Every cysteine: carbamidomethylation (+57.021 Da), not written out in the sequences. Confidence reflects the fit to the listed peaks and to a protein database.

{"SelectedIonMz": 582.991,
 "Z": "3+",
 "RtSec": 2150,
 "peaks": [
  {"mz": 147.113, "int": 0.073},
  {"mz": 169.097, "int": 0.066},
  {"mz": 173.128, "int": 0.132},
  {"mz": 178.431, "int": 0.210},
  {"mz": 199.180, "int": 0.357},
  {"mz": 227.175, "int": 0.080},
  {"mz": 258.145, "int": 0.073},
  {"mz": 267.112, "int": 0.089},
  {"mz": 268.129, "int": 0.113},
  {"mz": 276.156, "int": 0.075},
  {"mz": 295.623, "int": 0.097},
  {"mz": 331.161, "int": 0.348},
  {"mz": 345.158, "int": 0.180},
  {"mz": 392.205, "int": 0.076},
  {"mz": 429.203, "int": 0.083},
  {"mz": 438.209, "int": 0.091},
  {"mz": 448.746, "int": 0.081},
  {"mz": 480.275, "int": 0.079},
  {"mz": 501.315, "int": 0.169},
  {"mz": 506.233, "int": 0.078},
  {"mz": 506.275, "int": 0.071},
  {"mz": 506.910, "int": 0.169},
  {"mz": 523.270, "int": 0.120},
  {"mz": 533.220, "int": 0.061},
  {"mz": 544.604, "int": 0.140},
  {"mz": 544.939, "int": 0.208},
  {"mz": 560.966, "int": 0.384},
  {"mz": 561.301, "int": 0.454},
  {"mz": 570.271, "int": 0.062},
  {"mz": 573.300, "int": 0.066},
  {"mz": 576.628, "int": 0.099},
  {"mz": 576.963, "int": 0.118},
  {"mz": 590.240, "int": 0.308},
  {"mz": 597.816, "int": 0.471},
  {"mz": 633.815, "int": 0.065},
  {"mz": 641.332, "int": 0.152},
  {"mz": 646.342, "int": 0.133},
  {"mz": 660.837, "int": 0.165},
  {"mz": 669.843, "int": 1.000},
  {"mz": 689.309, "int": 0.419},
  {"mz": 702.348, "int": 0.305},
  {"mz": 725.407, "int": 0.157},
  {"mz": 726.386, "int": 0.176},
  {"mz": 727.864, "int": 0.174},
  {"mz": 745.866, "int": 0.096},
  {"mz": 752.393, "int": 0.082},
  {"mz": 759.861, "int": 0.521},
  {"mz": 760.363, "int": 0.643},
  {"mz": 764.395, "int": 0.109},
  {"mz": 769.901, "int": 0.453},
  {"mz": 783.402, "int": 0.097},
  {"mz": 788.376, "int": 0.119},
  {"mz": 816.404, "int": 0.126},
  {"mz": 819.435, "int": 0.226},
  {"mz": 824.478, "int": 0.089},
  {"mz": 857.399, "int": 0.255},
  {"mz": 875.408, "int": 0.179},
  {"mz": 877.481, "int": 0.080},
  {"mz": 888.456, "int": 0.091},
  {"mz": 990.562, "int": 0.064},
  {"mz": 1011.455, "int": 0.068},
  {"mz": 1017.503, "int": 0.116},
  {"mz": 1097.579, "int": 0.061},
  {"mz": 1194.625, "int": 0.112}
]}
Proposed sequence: LRYTTEIIKCPQPK
Estimated probability: 90%
Modifications: only the fixed ones | Elemental formula: C78H131N21O22S | Share of listed intensity explained: 4% | Bonds covered: 5 of 13 | Source protein: Complement C1r subcomponent (C1R, P00736) | Residues: 300-313 | Taxon: Homo sapiens | Observed mass: 1745.951 Da | Stretches of unproven order: L1-E6, K9-Q12
Matched peaks: {"147.113": "y_1", "752.393": "b_12++", "764.395": "b_6", "877.481": "b_7", "990.562": "b_8"}

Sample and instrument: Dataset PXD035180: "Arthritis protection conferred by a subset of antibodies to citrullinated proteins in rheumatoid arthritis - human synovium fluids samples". Sample from Homo sapiens. Conditions of this sample: material: synovial fluid, immunoprecipitated; clinical group: rheumatoid arthritis. Proteins were cut into peptides with trypsin. Instrument: Orbitrap Fusion Lumos (fragmentation by HCD).